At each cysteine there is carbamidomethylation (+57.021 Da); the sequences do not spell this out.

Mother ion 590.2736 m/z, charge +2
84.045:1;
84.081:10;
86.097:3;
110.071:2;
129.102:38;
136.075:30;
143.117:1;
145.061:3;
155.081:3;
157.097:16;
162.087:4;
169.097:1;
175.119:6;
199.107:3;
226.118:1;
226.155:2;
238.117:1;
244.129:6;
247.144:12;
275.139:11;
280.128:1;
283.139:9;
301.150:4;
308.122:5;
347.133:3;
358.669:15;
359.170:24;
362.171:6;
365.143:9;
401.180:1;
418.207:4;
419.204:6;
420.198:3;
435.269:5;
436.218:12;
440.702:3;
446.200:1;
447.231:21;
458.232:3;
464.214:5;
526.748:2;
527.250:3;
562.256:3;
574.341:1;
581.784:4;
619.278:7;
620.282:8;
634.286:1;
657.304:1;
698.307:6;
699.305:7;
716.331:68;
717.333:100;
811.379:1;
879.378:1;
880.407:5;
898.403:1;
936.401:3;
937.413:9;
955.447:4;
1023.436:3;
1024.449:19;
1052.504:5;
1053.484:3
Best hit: GVSGYPGDGTNR (99%)
Monoisotopic mass: 1178.5316 Da
Precursor mass error: +0.9 ppm
Intensity explained: 47%
Cleavages seen: 8 of 11
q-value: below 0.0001
Species: Amycolatopsis mediterranei
Order taken from the database: G1-V2, G9-N11
Annotated peaks: {"129.102": "a(2)", "136.075": "Y immonium", "145.061": "SG internal", "155.081": "PG internal", "157.097": "b(2)", "175.119": "y(1)", "226.118": "b(3)-H2O", "244.129": "b(3)", "283.139": "b(4)-H2O", "301.150": "b(4)", "308.122": "SGY internal", "358.669": "y(7)++", "436.218": "a(5)", "446.200": "b(5)-H2O", "447.231": "y(4)", "464.214": "b(5)", "562.256": "y(5)", "619.278": "y(6)", "699.305": "y(7)-NH3", "716.331": "y(7)", "1023.436": "y(10)"}

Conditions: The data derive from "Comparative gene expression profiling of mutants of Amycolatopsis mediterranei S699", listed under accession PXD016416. The sample comes from Amycolatopsis mediterranei S699. Enzyme used for proteolysis: trypsin. Instrument for these spectra: Q Exactive.